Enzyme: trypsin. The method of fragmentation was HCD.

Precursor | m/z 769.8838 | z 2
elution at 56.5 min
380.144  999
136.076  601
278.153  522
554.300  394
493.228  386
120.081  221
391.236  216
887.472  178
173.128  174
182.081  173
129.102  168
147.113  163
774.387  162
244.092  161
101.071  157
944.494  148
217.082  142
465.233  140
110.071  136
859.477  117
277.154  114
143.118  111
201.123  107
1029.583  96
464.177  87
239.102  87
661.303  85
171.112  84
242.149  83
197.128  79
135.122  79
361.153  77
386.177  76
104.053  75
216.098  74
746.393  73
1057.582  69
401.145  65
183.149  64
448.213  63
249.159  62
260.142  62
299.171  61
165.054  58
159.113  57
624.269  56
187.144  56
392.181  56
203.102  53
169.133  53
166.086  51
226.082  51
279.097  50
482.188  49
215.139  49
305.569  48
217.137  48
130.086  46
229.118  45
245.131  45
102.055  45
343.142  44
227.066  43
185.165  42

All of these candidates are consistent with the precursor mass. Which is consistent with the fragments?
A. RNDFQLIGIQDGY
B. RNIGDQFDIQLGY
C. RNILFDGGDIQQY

A, peptide RNDFQLIGIQDGY.

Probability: 0.99
Identified fragments: y(1) at 182.081; y(2) at 239.102; y(4) at 482.188; b(3) at 386.177; b(5) at 661.303; b(6) at 774.387; b(7) at 887.472; b(8) at 944.494; b(9) at 1057.582; y(4)-H2O at 464.177; a(6) at 746.393; a(7) at 859.477; a(9) at 1029.583; int(GIQ) at 299.171; immonium Q at 101.071; immonium F at 120.081; immonium Y at 136.076